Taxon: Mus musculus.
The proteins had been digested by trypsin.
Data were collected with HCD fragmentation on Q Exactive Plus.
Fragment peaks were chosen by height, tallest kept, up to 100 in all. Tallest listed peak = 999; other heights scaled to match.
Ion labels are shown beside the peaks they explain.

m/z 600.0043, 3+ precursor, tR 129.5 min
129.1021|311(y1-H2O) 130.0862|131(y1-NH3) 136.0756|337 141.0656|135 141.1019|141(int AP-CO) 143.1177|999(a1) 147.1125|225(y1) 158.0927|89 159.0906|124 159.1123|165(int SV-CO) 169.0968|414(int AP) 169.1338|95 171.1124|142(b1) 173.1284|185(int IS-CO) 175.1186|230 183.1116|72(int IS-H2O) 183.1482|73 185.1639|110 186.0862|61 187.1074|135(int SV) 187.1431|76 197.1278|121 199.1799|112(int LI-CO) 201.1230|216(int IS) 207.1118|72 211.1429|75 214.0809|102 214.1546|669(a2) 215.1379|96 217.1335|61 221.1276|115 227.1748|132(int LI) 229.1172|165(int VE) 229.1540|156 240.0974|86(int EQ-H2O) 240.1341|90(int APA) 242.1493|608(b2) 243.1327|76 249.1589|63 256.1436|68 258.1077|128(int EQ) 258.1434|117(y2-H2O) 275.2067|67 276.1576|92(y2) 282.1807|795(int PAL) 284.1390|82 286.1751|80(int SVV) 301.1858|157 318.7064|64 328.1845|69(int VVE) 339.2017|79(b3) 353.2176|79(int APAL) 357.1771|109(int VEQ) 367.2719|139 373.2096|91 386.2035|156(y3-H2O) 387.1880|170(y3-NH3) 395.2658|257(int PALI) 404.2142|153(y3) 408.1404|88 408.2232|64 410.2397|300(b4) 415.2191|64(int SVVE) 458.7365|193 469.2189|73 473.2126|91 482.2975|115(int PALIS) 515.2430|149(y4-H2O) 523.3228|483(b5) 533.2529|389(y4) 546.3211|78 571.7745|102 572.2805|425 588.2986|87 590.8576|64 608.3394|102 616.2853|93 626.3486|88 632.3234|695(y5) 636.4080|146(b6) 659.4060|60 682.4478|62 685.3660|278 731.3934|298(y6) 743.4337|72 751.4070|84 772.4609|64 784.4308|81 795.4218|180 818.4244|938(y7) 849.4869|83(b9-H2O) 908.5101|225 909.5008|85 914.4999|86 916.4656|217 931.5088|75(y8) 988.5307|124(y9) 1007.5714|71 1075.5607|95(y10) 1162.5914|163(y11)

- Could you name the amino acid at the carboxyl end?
  Lysine, K.

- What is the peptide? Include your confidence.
  [+57.0215]-IAPALISSGISVVEQEK
Assignment confidence: 90%

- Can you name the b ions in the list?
  b1, b2, b3, b4, b5 and b6.